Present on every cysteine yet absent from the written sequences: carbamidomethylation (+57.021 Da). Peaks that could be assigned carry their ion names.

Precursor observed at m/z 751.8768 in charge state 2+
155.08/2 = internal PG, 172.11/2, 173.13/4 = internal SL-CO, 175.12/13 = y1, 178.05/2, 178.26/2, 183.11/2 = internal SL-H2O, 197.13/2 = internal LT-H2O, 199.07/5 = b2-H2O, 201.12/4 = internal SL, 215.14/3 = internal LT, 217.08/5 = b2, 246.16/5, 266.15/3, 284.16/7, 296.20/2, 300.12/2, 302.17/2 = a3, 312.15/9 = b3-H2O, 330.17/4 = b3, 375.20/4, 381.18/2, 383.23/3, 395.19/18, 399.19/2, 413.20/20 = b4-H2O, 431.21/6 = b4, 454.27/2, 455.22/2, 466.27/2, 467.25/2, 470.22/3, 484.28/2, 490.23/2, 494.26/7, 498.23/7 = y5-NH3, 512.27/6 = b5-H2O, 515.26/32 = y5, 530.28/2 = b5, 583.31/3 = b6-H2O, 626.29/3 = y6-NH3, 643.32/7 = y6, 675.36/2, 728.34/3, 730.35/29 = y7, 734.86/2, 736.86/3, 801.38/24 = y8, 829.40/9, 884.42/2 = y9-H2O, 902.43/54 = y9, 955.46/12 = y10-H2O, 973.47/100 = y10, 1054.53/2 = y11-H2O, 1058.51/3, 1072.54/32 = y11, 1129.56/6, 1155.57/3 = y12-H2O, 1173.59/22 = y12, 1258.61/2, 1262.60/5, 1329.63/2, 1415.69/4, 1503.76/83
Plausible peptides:
1. ESLTVATASQPGADR, confident, 99%
Monoisotopic mass: 1501.7372 Da; Error: +1.2 ppm; Intensity explained: 68%; Bonds covered: 10 of 14

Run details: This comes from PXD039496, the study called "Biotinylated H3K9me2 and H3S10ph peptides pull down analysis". Organism(s): Mus musculus. Experimental condition: strain: EGFP-SSC cell line; material: spermatogonial stem cell lysate; treatment: H3S10ph peptide bait; time: 48 h differentiation co-culture; extract: biotin-streptavidin peptide pull-down, on-bead digest. The digesting enzyme was trypsin. Data acquired on Orbitrap Fusion Lumos. The peak lists were processed by MaxQuant, which moves fragments of known charge to their 1+ m/z.